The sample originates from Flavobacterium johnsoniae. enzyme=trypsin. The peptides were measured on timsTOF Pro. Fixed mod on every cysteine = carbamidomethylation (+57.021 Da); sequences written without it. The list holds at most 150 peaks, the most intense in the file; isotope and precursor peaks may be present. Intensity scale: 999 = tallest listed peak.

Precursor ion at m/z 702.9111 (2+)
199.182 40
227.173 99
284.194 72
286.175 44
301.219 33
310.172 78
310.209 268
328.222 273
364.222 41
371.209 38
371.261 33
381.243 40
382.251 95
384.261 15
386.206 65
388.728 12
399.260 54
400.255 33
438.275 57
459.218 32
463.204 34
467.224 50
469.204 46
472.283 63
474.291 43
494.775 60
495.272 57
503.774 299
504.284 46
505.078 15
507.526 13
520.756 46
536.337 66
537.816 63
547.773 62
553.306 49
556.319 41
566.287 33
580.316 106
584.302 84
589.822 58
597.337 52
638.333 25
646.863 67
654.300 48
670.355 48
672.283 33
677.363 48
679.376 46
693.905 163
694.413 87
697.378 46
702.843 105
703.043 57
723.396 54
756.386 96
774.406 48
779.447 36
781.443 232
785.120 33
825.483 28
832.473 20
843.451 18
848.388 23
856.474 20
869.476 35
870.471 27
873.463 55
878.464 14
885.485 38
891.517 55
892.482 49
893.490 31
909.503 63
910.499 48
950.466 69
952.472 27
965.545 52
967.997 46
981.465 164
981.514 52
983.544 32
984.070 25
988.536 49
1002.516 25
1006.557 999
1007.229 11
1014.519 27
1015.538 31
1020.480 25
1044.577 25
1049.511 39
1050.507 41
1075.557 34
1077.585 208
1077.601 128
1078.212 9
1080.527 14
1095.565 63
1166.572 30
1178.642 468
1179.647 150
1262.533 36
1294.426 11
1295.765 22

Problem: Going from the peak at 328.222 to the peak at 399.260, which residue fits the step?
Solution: The interval measures 71.038 and matches alanine (A), residue mass 71.037.

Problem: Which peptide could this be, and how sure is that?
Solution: IITAPQSGTILYK
Certainty: 0.99

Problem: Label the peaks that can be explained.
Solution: y9 = 1006.557; y11 = 1178.642; y9^2 = 503.774; b3 = 328.222; b3-18 = 310.209; y7 = 781.443; prec-18^2 = 693.905; y11 13C = 1179.647; y10 = 1077.601; b2 = 227.173; prec-18^2 13C = 694.413; internal PQSGTI = 584.302; y2 = 310.172; y4 = 536.337; y8 = 909.503; y9-18^2 = 494.775; y11^2 = 589.822; y9-18^2 13C = 495.272; b4 = 399.260; b10-17 = 965.545; y8-17 = 892.482; y9-18 = 988.536; y8 13C = 910.499; internal ITA = 286.175; a2 = 199.182; b4-18 = 381.243; b9 = 869.476; y8-17 13C = 893.490

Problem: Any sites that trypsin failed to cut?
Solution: None were missed.

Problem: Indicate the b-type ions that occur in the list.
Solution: b2, b3, b4 and b9.